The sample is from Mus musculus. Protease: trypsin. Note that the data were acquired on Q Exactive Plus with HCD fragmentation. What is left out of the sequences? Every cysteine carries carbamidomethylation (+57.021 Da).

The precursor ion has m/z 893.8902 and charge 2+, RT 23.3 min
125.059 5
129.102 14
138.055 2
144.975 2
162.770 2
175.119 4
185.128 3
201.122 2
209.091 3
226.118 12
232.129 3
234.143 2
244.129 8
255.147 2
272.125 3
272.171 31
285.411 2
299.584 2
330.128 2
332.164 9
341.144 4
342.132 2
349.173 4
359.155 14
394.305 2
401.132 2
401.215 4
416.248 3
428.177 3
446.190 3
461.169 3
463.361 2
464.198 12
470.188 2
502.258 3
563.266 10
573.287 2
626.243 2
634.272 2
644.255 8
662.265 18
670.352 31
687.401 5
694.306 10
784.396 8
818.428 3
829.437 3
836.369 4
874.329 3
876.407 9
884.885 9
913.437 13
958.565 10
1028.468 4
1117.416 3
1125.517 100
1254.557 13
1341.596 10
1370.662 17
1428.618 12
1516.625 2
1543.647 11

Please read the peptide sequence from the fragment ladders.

The precursor sits at m/z 893.8902 with charge 2+, so the neutral mass is 1785.766 Da.

y series, C-terminal residue first, counted from water plus a proton (19.018):
y1 175.119: +156.101 = R
y2 272.171: +97.052 = P
y3 401.215: +129.044 = E
y4 502.258: +101.043 = T
y6 670.352: +168.094 = a gap (could be A + P, in either order)
y7 784.396: +114.044 = N
y8 913.437: +129.041 = E
y9 1028.468: +115.031 = D
y10 1125.517: +97.049 = P
y11 1254.557: +129.040 = E
y12 1341.596: +87.039 = S
y13 1428.618: +87.022 = S
y14 1543.647: +115.029 = D
Difference between MH+ and the last y ion: 243.13 = a gap (could be D + K, or R + S, in either order)

b series (read from the N-terminus; start 1.007, a proton):
b2 244.129: +243.122 = a gap (could be D + K, or R + S, in either order)
b3 359.155: +115.026 = D
b4 446.190: +87.035 = S
b6 662.265: +216.075 = a gap (could be D + T, or E + S, in either order)
b8 874.329: +212.064 = a gap (could be D + P, in either order)
b10 1117.416: +243.087 = a gap (could be D + Q, or E + N, or G + W, in either order)

These steps get as far as <243.122>DSSEPDEN<168.094>TEPR, leaving the gaps open.

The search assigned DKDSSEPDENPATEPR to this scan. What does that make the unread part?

243.122 = DK (calculated 243.122)
168.094 = PA (calculated 168.090)
The peptide's calculated mass is 1785.765 Da.

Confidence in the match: 0.99
Ions assigned:
175.119	y1
226.118	b2-H2O
244.129	b2
255.147	y2-NH3
272.171	y2
341.144	b3-H2O
342.132	b3-NH3
359.155	b3
401.215	y3
428.177	b4-H2O
446.190	b4
502.258	y4
563.266	y10++
644.255	b6-H2O
662.265	b6
670.352	y6
784.396	y7
836.369	y15++
874.329	b8
884.885	precursor-H2O++
913.437	y8
1028.468	y9
1117.416	b10
1125.517	y10
1254.557	y11
1341.596	y12
1428.618	y13
1543.647	y14